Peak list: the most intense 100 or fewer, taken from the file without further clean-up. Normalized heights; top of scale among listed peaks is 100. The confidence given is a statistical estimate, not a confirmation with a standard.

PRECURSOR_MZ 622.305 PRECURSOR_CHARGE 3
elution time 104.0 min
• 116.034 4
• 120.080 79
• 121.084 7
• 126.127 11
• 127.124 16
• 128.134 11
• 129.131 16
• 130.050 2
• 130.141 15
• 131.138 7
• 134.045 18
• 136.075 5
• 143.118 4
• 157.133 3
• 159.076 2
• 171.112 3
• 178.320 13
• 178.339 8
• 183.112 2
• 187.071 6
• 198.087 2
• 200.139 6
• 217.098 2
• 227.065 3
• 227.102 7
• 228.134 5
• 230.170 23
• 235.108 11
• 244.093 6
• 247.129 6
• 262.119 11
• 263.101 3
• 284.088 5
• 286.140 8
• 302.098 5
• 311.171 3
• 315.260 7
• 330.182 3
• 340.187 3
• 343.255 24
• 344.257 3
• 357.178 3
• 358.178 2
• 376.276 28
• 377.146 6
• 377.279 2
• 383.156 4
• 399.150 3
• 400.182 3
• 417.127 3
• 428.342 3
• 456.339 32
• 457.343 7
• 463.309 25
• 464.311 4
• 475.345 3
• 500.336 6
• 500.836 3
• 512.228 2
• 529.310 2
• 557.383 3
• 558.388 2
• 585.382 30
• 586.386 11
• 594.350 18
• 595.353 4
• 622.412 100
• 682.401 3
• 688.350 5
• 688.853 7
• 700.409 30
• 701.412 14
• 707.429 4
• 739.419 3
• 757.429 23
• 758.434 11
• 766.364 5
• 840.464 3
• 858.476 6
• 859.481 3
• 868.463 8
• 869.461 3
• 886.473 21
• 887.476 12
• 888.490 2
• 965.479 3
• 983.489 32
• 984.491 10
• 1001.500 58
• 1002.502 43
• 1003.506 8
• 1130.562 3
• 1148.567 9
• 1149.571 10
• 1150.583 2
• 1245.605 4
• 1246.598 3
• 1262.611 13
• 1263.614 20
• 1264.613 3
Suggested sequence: [TMT6plex]-LLEDGEDFNLGDALD
Posterior probability: 99%
Could also be: -
Calculated mass: 1863.8941 Da; Intensity explained: 72%; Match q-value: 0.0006; Source protein: Keratin, type I cytoskeletal 18 (KRT18, P05783); Protein's organism: Homo sapiens; Neutral mass: 1863.893 Da; Order taken from the database: L10-A13
Identified fragments:
116.034	y1-18
120.080	imm. F
121.084	imm. F iso1
126.127	tag reporter
127.124	tag reporter
128.134	tag reporter
129.131	tag reporter
130.141	tag reporter
131.138	tag reporter
134.045	y1
143.118	int(LG-28)
159.076	int(GE-28)
171.112	int(LG)
187.071	int(GE)
200.139	int(NL-28)
228.134	int(NL)
230.170	cleaved tag
235.108	int(DF-28)
244.093	int(GDA)
247.129	y2
262.119	int(FN)
263.101	int(DF)
284.088	int(EDG-18)
286.140	int(LGD)
302.098	int(EDG)
315.260	a1
343.255	b1
344.257	b1 iso1
357.178	int(LGDA)
377.146	int(DFN)
400.182	int(NLGD)
417.127	int(DGED)
428.342	a2
456.339	b2
457.343	b2 iso1
557.383	a3
558.388	a3 iso1
585.382	b3
586.386	b3 iso1
682.401	b4-18
700.409	b4
701.412	b4 iso1
739.419	b5-18
757.429	b5
758.434	b5 iso1
858.476	a6
859.481	a6 iso1
868.463	b6-18
869.461	b6-18 iso1
886.473	b6
887.476	b6 iso1
983.489	b7-18
984.491	b7-18 iso1
1001.500	b7
1002.502	b7 iso1
1003.506	b7 iso2
1130.562	b8-18
1148.567	b8
1149.571	b8 iso1
1150.583	b8 iso2
1262.611	b9
1263.614	b9 iso1
1264.613	b9 iso2

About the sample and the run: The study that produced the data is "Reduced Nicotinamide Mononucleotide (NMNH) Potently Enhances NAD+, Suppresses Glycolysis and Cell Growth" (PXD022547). Material from Homo sapiens was analysed. The sample: material: cultured cells. The protease here was trypsin. Which instrument and fragmentation? Orbitrap Fusion Lumos and HCD.